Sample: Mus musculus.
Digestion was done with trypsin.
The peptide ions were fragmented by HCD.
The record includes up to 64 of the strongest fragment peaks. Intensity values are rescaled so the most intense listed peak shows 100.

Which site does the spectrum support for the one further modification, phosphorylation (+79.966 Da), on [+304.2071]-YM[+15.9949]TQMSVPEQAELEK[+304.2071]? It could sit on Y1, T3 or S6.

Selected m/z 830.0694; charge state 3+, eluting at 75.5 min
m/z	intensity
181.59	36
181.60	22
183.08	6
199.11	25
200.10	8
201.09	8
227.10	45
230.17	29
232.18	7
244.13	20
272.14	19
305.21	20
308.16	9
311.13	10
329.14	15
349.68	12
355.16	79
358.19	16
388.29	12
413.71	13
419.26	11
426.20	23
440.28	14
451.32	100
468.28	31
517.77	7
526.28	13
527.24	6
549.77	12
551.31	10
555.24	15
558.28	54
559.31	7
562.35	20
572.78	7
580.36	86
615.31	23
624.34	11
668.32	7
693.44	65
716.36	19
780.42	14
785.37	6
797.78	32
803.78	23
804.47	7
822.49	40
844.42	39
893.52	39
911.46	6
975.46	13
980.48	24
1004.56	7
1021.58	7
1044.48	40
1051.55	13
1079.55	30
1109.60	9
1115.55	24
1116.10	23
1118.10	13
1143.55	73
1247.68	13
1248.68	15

The modification is located at S6, i.e. [+304.2071]-YM[+15.9949]TQMS[+79.9663]VPEQAELEK[+304.2071]. When tested against b3 at 716.36, b4 at 844.42 and b5 at 975.46, the placement at S6 holds and the placement at T3 does not. S6, not Y1, is consistent with b1 at 468.28, b2 at 615.31 and b4 at 844.42.

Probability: 99%
Peak annotations:
451.32: y1
580.36: y2
355.16: internal PEQ
1143.55: b7-H3PO4
693.44: y3
227.10: internal PE
822.49: y4
1044.48: b6-H3PO4
893.52: y5
844.42: b4
468.28: b1
199.11: internal PE-CO
426.20: internal PEQA
615.31: b2
305.21: tag ion
562.35: y2-H2O
716.36: b3
555.24: internal PEQAE
329.14: internal EQA
1248.68: y8 M+1
780.42: b4-CH4SO
440.28: a1
975.46: b5
1247.68: y8
624.34: y8++
311.13: internal EQA-H2O
551.31: b2-CH4SO
201.09: internal AE
200.10: internal QA
804.47: y4-H2O
1004.56: y6-NH3
1021.58: y6
668.32: internal PEQAEL
183.08: internal AE-H2O
911.46: b5-CH4SO